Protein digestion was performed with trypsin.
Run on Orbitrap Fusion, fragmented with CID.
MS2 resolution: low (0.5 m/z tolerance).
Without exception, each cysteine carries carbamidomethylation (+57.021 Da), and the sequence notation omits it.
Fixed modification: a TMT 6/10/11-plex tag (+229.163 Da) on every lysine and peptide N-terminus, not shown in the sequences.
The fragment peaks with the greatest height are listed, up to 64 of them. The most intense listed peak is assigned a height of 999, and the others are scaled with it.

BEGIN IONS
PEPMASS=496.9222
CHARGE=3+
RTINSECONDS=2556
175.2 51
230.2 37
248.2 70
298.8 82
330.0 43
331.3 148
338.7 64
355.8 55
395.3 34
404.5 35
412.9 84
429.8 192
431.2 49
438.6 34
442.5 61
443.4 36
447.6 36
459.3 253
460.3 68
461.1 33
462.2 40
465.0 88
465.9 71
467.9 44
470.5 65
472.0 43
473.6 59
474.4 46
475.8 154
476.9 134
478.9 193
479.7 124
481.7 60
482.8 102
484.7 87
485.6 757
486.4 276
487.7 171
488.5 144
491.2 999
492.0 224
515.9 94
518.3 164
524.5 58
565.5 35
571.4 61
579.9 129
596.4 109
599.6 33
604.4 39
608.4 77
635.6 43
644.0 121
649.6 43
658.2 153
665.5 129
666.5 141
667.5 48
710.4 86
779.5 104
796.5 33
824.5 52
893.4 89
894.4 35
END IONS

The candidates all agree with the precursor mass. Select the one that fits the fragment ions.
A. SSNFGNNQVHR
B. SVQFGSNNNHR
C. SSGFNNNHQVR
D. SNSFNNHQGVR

SNSFNNHQGVR, choice D. b and y ion matches: 8 for A, 3 for B, 5 for C and 20 for D.

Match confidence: 0.99
Identified fragments: [(175.2, "y1"), (230.2, "y4^2"), (298.8, "y5^2"), (331.3, "y3"), (355.8, "y6^2"), (412.9, "y7^2"), (459.3, "y4"), (460.3, "y4 isotope"), (491.2, "precursor-18^3"), (515.9, "b7^2"), (518.3, "b3"), (579.9, "b8^2"), (596.4, "y5"), (608.4, "b9^2"), (658.2, "b10^2"), (665.5, "b4"), (710.4, "y6"), (779.5, "b5"), (824.5, "y7"), (893.4, "b6"), (894.4, "b6 isotope")]